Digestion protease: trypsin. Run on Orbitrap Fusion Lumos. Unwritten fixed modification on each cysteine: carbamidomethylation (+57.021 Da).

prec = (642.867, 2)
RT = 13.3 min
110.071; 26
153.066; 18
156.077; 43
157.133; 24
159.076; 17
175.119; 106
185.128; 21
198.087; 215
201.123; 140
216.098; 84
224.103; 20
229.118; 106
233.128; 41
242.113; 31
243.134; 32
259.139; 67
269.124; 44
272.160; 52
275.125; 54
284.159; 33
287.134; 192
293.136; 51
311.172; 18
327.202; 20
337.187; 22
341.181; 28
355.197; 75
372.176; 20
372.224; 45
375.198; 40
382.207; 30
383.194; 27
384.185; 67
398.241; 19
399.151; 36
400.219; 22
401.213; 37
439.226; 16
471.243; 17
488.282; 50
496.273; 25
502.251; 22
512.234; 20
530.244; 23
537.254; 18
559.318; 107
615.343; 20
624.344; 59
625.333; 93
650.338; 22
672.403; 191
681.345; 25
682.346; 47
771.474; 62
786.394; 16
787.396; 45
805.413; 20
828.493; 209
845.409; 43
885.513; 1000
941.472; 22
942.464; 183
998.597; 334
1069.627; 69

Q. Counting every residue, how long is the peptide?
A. 14 residues long.

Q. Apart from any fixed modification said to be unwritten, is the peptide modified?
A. No, nothing to report.

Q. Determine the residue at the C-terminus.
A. R (arginine).

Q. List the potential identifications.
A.
1. GSAALGGVLALAER (prob. 99%)

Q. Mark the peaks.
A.
157.133 → internal AL-CO
159.076 → internal SA
175.119 → y1
185.128 → internal AL
198.087 → b3-H2O
216.098 → b3
259.139 → a4
269.124 → b4-H2O
287.134 → b4
327.202 → internal LGGV
372.224 → a5
375.198 → y3
382.207 → b5-H2O
400.219 → b5
439.226 → b6-H2O
488.282 → y4
559.318 → y5
672.403 → y6
771.474 → y7
828.493 → y8
885.513 → y9
998.597 → y10
1069.627 → y11

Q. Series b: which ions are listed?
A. b3, b4 and b5.